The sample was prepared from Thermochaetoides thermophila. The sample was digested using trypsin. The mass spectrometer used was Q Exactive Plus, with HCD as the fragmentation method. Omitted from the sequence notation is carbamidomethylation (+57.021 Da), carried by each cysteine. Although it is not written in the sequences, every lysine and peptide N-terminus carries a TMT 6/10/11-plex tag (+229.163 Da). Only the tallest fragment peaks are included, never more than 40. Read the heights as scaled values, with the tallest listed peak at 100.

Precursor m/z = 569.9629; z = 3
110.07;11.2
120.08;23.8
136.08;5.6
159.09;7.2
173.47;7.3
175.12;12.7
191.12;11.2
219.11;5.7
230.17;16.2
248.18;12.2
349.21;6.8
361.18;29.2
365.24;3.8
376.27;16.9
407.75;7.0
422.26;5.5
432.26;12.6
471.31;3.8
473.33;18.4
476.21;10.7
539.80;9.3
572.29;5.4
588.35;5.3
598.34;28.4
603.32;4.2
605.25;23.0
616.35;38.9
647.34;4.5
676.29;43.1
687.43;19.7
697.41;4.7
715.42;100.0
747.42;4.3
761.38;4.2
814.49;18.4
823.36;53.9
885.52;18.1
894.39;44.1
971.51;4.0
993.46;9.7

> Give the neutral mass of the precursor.
It is 1706.867 Da, since (m/z − 1.00728) × 3 gives that value.

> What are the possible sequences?
TTPSVVAFAEDGER (99%)

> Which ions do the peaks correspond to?
715.42,b5
823.36,y7
894.39,y8
676.29,y6
616.35,b4
361.18,y3
598.34,b4-18
120.08,immonium F
605.25,y5
814.49,b6
885.52,b7
230.17,tag ion
175.12,y1
432.26,b2
191.12,int AF-28
476.21,y4
993.46,y9
219.11,int AF
588.35,a4
697.41,b5-18